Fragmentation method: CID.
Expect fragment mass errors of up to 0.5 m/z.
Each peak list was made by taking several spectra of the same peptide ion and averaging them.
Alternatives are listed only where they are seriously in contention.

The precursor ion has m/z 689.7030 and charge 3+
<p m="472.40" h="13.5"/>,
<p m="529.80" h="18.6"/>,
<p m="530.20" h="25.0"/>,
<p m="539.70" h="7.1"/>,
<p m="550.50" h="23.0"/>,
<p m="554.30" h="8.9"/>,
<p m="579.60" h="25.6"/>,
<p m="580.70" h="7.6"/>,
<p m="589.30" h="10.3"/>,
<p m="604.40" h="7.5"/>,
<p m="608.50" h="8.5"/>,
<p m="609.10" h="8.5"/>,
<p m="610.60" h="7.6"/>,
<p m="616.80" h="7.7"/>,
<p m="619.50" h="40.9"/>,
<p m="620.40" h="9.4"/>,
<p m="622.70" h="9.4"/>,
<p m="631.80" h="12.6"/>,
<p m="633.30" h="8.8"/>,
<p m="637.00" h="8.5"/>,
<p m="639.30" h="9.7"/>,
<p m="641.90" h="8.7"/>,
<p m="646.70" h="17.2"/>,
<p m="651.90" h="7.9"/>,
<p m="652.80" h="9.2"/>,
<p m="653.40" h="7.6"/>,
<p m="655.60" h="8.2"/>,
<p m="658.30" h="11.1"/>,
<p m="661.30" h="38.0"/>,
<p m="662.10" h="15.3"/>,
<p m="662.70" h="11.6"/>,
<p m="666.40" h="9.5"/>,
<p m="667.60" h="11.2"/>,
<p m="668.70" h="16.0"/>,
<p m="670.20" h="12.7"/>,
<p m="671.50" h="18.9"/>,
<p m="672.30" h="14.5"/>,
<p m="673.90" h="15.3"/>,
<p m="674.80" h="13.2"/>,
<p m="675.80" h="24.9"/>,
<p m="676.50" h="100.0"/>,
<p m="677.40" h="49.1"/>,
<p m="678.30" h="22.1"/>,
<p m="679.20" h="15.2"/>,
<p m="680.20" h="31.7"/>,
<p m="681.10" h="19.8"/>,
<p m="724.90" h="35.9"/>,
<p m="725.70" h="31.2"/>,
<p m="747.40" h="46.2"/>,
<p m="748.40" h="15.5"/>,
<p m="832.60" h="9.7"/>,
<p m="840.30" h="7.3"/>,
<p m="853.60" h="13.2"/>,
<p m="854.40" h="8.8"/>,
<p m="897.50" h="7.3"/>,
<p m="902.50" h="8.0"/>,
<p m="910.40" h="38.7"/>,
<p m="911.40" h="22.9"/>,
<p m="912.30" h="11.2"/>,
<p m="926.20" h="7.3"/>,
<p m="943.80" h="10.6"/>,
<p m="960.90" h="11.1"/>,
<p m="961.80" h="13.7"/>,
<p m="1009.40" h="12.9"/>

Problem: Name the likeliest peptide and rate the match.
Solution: SKKYPLLIDVYAGPC(+57.02)SQK
Confidence in the match: almost certain
Next best: none found

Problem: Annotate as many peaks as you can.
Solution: 472.40 (b(8) 2+) | 530.20 (b(9) 2+) | 579.60 (b(10) 2+) | 604.40 (b(5)) | 610.60 (y(11)-H2O 2+) | 619.50 (y(5) or y(11) 2+) | 651.90 (b(11)-H2O 2+) | 661.30 (b(11) 2+) | 676.50 (y(6)) | 677.40 (y(6) M+1) | 724.90 (b(13) 2+) | 747.40 (y(7)) | 748.40 (y(7) M+1) | 853.60 (b(15) 2+ or y(15)-H2O 2+) | 910.40 (y(8)) | 911.40 (y(8) M+1) | 943.80 (b(8))

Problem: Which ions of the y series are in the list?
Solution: y6, y7 and y8.

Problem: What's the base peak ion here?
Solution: m/z 676.50, ion y(6), the last 6 residues (GPCSQK), charge 1+.

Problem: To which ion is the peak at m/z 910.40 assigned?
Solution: m/z 910.40 is due to y(8), that is, the last 8 residues (YAGPCSQK), charge 1+.